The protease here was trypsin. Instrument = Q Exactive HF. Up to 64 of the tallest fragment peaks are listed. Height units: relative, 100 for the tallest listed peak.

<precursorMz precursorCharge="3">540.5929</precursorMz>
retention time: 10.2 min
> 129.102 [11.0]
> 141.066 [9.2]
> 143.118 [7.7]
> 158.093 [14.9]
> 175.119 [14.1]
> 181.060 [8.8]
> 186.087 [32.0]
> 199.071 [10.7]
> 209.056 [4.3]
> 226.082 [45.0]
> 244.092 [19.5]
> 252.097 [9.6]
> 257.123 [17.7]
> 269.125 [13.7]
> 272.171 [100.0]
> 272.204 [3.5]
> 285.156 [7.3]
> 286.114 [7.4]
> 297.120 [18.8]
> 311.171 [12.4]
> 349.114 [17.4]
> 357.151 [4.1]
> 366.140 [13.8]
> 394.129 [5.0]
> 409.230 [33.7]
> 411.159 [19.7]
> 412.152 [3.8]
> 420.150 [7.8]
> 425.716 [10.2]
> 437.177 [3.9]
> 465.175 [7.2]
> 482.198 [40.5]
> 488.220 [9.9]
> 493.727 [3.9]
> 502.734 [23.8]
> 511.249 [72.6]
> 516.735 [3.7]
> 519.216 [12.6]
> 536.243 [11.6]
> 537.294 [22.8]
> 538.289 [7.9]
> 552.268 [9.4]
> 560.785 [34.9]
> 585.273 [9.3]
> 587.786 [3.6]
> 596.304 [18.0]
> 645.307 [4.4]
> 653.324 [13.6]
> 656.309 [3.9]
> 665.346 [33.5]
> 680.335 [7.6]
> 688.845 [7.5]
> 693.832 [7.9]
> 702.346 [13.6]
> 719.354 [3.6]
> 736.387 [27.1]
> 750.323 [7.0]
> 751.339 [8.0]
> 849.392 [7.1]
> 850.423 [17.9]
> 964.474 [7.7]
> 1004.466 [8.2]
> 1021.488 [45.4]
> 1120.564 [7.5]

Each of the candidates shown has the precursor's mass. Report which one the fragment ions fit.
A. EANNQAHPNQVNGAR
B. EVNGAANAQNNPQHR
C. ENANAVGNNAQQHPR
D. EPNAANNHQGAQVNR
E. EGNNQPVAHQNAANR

Choice C (ENANAVGNNAQQHPR).

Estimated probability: 0.99
Peak identities:
m/z 158.09: y1-NH3
m/z 175.12: y1
m/z 186.09: internal-NA
m/z 226.08: b2-H2O
m/z 244.09: b2
m/z 257.12: internal-QQ
m/z 272.17: y2
m/z 285.16: internal-NAV
m/z 286.11: internal-GNN
m/z 297.12: b3-H2O
m/z 357.15: internal-GNNA
m/z 409.23: y3
m/z 411.16: b4-H2O
m/z 412.15: b4-NH3
m/z 425.72: y7++
m/z 482.20: b5-H2O
m/z 502.73: y9-NH3++
m/z 511.25: y9++
m/z 537.29: y4
m/z 552.27: y10-NH3++
m/z 560.79: y10++
m/z 587.79: y11-NH3++
m/z 596.30: y11++
m/z 653.32: y12++
m/z 656.31: b7
m/z 665.35: y5
m/z 680.34: y13-NH3++
m/z 688.85: y13++
m/z 719.35: y6-NH3
m/z 736.39: y6
m/z 850.42: y7
m/z 964.47: y8
m/z 1004.47: y9-NH3
m/z 1021.49: y9
m/z 1120.56: y10